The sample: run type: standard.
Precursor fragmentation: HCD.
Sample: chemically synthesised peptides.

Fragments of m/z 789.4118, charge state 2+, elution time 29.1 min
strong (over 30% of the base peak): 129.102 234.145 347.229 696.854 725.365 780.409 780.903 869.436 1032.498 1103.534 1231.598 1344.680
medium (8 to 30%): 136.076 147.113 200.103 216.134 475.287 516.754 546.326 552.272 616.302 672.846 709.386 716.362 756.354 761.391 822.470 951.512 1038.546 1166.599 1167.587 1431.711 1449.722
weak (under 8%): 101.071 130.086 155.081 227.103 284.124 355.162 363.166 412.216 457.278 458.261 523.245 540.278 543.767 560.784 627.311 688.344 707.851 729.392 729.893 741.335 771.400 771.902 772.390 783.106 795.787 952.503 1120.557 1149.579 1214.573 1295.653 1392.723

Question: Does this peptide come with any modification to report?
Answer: Negative.

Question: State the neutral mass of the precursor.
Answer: The neutral mass is 1576.809 Da, from (m/z − 1.00728) × 2.

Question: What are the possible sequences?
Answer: KGPEQSELYAQLSK
Probability: 0.99
Next best: n/a

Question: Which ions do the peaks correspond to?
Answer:
147.113: y1 +K
234.145: y2 +S
347.229: y3 +L
475.287: y4 +Q
546.326: y5 +A
709.386: y6 +Y
822.470: y7 +L
951.512: y8 +E
1038.546: y9 +S
1166.599: y10 +Q
1295.653: y11 +E
696.854: y12^2+ +P
1449.722: y13 +G
725.365: y13^2+
412.216: b4
540.278: b5 +Q
627.311: b6 +S
756.354: b7 +E
869.436: b8 +L
1032.498: b9 +Y
516.754: b9^2+
1103.534: b10 +A
552.272: b10^2+
1231.598: b11 +Q
616.302: b11^2+
1344.680: b12 +L
672.846: b12^2+
1431.711: b13 +S
716.362: b13^2+
129.102: y1-H2O
130.086: y1-NH3
216.134: y2-H2O
457.278: y4-H2O
458.261: y4-NH3
1149.579: y10-NH3
688.344: y12-NH3^2+
1214.573: b11-NH3
707.851: b13-NH3^2+
780.409: p-H2O^2+
780.903: p-NH3^2+
155.081: int GP
200.103: int AQ
227.103: int PE
284.124: int GPE
355.162: int PEQ
363.166: int YAQ
101.071: imm(Q)
136.076: imm(Y)

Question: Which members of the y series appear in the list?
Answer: y1, y2, y3, y4, y5, y6, y7, y8, y9, y10, y11, y12 and y13.

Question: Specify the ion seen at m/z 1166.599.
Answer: At m/z 1166.599: y10, corresponding to the last 10 residues (QSELYAQLSK), charge 1+.

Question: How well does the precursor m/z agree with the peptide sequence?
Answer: Compared with the calculated m/z (789.4121), the error amounts to -0.4 ppm.